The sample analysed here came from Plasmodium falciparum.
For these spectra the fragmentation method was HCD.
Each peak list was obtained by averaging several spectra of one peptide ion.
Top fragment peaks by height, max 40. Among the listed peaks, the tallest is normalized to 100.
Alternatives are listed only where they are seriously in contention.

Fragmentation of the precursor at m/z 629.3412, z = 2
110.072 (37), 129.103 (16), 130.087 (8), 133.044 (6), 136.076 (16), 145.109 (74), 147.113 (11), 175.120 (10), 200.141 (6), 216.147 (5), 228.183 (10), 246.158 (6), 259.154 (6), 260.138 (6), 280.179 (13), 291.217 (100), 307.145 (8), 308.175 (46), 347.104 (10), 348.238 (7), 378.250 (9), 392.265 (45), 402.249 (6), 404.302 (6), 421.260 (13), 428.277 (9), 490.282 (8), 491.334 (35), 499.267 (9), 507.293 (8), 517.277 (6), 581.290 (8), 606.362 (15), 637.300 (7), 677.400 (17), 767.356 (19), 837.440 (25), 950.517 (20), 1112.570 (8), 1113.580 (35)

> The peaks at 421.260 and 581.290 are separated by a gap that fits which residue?
gap=160.030; residue=cysteine (C) with carbamidomethylation; residue mass=160.031

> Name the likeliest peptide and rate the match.
[iTRAQ4plex]-YIC[Carbamidomethyl]ADVTK[iTRAQ4plex] [very high]

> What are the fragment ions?
y(1) +K[iTRAQ4plex] (291.217), y(2) +T (392.265), y(3) +V (491.334), y(4) +D (606.362), y(5) +A (677.400), y(7) +IC[Carbamidomethyl] (950.517), b(1) +[iTRAQ4plex]-Y (308.175), b(2) +I (421.260), b(3) +C[Carbamidomethyl] (581.290), b(5) +AD (767.356), a(1) (280.179), C[Carbamidomethyl]AD internal (347.104), immonium C(cam) (133.044), immonium Y (136.076), whole tag (145.109)

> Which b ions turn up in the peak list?
b1, b2, b3 and b5.

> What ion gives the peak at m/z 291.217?
Peak at m/z 291.217, assigned y(1): the last residue (K), charge 1+.

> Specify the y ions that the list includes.
y1, y2, y3, y4, y5 and y7.